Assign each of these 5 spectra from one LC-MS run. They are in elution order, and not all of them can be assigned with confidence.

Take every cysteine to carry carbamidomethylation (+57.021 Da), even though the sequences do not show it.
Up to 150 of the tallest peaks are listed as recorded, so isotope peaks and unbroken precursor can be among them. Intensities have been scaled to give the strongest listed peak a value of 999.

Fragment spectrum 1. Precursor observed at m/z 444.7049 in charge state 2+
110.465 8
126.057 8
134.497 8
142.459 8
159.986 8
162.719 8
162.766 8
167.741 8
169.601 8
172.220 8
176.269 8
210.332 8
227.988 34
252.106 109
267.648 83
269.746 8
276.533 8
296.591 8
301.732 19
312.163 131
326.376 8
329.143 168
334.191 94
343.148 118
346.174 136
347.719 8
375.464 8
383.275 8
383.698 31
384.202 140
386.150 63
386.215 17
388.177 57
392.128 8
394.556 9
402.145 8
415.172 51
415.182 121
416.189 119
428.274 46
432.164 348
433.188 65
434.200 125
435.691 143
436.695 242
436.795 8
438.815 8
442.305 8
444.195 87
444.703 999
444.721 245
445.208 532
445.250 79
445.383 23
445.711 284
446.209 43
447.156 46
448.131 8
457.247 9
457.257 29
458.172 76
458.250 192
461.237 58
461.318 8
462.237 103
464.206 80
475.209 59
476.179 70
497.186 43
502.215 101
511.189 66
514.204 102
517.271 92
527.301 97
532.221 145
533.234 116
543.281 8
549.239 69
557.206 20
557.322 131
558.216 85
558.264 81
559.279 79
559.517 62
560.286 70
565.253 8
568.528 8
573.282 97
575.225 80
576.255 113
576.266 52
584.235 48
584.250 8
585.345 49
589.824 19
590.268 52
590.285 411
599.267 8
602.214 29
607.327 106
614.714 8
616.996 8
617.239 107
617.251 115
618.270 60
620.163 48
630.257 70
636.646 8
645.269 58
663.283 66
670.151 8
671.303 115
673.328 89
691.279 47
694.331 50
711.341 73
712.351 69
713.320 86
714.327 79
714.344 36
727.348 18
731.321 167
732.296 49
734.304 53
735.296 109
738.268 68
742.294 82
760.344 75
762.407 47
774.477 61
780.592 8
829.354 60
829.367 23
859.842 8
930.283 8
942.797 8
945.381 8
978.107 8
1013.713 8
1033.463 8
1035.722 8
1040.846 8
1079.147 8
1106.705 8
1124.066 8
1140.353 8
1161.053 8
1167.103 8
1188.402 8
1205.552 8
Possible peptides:
#1 RCDAGGPR (favoured)
Neutral mass: 887.395 Da
Ions assigned:
  252.106 b4++
  312.163 y3-NH3
  386.215 y4
  432.164 b3
  457.247 y5
  617.251 b6
  732.296 y7

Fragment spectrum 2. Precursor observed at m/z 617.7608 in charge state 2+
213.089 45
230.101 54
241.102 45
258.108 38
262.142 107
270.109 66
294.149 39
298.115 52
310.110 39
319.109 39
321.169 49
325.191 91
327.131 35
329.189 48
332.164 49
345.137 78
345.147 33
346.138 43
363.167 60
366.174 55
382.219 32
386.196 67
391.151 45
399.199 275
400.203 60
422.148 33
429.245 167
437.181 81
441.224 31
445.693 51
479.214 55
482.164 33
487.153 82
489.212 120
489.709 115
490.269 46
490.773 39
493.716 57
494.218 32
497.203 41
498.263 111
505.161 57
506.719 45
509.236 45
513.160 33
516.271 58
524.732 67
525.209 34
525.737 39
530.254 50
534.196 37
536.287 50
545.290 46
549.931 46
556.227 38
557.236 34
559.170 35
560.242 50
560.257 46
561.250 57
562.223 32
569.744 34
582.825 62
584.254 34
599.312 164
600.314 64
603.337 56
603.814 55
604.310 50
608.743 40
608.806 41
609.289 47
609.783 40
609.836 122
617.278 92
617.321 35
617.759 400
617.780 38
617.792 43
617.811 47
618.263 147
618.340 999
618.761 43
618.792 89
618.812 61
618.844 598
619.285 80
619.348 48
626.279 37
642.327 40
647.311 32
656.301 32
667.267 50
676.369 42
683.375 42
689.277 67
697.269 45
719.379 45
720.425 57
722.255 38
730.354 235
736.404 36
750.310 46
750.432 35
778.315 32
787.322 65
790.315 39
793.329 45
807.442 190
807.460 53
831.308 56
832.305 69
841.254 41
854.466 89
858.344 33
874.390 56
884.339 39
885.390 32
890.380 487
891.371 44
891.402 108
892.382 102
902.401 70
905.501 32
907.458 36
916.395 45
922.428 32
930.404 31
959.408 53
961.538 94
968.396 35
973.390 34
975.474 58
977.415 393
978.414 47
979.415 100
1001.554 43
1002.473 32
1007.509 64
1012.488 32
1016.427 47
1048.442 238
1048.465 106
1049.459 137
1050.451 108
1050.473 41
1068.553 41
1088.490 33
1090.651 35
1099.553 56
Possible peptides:
#1 DAASCMTVHDK (secure)
Modifications: only the fixed ones
Monoisotopic mass: 1233.5118 Da
Explained intensity: 30%
Bonds covered: 9 of 10
Protein: Vacuolar protein sorting-associated protein 41 homolog (VPS41, P49754)
Protein positions: 46-56
Neutral mass: 1233.507 Da
Ions assigned:
  258.108 b3
  262.142 y2
  319.109 internal ASC
  327.131 b4-H2O
  332.164 internal MTV
  345.137 b4
  399.199 y3
  400.203 y3 isotope
  437.181 y7-NH3++
  445.693 y7++
  487.153 b5-H2O
  489.212 y8++
  489.709 y8++ isotope
  498.263 y4
  505.161 b5
  524.732 y9++
  560.257 y10++
  599.312 y5
  600.314 y5 isotope
  617.759 prec++
  730.354 y6
  890.380 y7
  959.408 y8-H2O
  973.390 b9
  977.415 y8
  978.414 y8 isotope
  1048.465 y9
  1049.459 y9 isotope

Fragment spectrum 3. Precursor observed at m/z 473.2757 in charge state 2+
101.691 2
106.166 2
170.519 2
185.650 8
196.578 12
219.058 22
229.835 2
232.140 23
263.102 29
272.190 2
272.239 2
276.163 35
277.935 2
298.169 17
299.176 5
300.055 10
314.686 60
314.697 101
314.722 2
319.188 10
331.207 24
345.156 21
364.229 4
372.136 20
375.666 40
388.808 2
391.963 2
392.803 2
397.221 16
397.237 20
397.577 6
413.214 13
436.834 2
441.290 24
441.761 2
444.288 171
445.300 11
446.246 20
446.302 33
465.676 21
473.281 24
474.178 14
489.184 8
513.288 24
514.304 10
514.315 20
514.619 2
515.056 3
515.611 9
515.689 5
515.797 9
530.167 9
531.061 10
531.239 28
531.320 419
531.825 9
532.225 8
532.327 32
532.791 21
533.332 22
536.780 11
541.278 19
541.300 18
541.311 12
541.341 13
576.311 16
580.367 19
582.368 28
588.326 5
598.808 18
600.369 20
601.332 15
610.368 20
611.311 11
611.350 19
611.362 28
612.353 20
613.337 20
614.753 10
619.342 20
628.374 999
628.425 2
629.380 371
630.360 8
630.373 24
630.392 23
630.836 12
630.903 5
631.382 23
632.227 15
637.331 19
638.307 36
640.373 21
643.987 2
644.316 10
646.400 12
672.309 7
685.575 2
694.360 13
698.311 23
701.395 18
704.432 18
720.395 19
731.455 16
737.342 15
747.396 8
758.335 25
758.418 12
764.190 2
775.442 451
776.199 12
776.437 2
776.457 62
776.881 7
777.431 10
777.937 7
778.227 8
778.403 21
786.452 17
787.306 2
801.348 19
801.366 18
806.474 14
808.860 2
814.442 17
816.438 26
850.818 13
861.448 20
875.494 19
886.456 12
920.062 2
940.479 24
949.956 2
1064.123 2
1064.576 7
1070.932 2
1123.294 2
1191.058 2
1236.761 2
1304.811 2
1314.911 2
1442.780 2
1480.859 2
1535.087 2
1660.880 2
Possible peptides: none found
Neutral mass: 944.537 Da

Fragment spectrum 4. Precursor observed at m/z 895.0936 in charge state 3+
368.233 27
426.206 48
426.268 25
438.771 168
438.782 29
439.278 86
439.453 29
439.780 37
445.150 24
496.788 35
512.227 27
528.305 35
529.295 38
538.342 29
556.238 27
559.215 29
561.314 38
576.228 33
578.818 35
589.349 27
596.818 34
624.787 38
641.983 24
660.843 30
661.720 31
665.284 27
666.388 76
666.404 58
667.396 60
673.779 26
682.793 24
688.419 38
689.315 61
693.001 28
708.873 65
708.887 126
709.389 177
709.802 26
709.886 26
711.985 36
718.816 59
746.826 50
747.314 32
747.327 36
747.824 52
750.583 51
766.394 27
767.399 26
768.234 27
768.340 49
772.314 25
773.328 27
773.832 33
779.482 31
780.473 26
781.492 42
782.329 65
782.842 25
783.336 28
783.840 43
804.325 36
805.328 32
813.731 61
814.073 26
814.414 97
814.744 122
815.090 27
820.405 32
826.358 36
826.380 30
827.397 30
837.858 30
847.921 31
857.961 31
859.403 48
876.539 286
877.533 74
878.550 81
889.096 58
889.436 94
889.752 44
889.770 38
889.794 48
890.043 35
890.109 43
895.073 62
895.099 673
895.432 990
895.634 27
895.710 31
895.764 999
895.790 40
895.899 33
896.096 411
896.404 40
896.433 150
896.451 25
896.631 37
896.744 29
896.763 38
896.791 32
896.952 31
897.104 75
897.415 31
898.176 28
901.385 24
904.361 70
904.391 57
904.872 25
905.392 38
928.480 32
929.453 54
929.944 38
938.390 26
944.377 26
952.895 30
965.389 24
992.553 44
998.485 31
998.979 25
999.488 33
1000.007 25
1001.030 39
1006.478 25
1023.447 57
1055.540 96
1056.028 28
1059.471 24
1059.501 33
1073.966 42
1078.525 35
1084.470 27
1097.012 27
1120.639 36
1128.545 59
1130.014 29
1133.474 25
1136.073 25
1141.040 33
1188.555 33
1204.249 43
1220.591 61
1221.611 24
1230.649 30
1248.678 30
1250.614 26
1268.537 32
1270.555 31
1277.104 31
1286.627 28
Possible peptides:
#1 EDPAYLHYYDPAGAEDPLGAIHLR (secure)
Modifications: none
Monoisotopic mass: 2682.2714 Da
Explained intensity: 53%
Bonds covered: 16 of 23
Protein: Pleckstrin (PLEK, P08567)
Protein positions: 270-293
Neutral mass: 2682.259 Da
Ions assigned:
  438.771 y8++
  538.342 y4
  576.228 b5
  666.404 y6
  673.779 b11-H2O++
  682.793 b11++
  689.315 b6
  708.887 y14++
  709.389 y14++ isotope
  709.886 y14++ 2nd isotope
  746.826 b13++
  747.327 b13++ isotope
  747.824 b13++ 2nd isotope
  766.394 y15++
  773.328 b14-H2O++
  773.832 b14-H2O++ isotope
  779.482 y7
  782.329 b14++
  826.380 b7
  837.858 b15-H2O++
  847.921 y16++
  876.539 y8
  889.096 prec-H2O+++
  889.436 prec-H2O+++ isotope
  889.770 prec-H2O+++ 2nd isotope
  890.109 prec-H2O+++ 3rd isotope
  895.099 prec+++
  895.432 prec+++ isotope
  895.764 prec+++ 2nd isotope
  896.096 prec+++ 3rd isotope
  904.391 b16++
  929.453 y17++
  952.895 b17++
  1130.014 b21++
  1136.073 y20++
  1230.649 y12-H2O
  1248.678 y12

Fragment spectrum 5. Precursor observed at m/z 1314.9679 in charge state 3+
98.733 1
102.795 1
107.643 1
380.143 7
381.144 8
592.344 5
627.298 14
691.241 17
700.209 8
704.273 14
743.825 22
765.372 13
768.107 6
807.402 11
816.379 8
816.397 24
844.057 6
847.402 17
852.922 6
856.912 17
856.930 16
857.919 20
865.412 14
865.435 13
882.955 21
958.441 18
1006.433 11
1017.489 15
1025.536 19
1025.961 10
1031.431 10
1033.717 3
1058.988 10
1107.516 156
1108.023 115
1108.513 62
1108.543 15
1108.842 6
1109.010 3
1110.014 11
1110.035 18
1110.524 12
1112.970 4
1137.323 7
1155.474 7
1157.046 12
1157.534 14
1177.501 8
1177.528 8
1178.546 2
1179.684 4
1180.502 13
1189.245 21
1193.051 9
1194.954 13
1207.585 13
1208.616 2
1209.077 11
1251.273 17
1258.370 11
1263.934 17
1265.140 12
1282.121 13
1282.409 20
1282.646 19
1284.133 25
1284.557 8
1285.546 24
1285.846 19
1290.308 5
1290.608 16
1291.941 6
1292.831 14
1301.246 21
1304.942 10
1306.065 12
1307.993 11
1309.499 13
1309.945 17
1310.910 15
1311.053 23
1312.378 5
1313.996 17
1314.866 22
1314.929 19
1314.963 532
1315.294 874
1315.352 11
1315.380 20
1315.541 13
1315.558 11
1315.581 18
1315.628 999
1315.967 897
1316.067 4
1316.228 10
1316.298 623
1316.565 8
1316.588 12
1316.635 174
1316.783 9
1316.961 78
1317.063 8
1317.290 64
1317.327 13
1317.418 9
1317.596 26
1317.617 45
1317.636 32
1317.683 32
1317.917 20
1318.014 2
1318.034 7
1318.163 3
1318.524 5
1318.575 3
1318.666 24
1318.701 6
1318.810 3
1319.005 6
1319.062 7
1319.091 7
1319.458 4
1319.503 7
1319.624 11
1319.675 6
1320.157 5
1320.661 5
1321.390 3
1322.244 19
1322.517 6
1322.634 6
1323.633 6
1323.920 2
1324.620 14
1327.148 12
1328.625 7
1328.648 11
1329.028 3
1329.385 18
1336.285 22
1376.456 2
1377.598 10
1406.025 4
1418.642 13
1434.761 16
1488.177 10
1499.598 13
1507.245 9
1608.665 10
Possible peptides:
#1 YSEPLEEHGNFLITVPGGSDGPSGVLICSENYITYK (probable)
Modifications: only the fixed ones
Monoisotopic mass: 3941.8670 Da
Explained intensity: 30%
Bonds covered: 10 of 35
Protein: Splicing factor 3B subunit 3 (SF3B3, Q15393)
Protein positions: 224-259
Neutral mass: 3941.882 Da
Ions assigned:
  380.143 b3
  765.372 b13++
  856.912 b15-NH3++
  865.435 b15++
  958.441 y17++
  1017.489 y8
  1058.988 y20++
  1107.516 y21++
  1108.023 y21++ isotope
  1157.046 y22++
  1177.528 y9
  1207.585 y23++
  1285.546 b11-H2O
  1290.608 y10
  1314.963 prec+++
  1315.294 prec+++ isotope
  1318.163 b26-H2O++
  1327.148 b26++
  1507.245 b29++

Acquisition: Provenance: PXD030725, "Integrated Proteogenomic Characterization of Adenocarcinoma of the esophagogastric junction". The sample comes from Homo sapiens. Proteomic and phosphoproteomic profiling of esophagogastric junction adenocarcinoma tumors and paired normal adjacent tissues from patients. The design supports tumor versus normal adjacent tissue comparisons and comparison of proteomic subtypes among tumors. Experimental condition: material: esophagogastric junction tissue. Proteolysis: trypsin. Mass spectrometer: autoflex.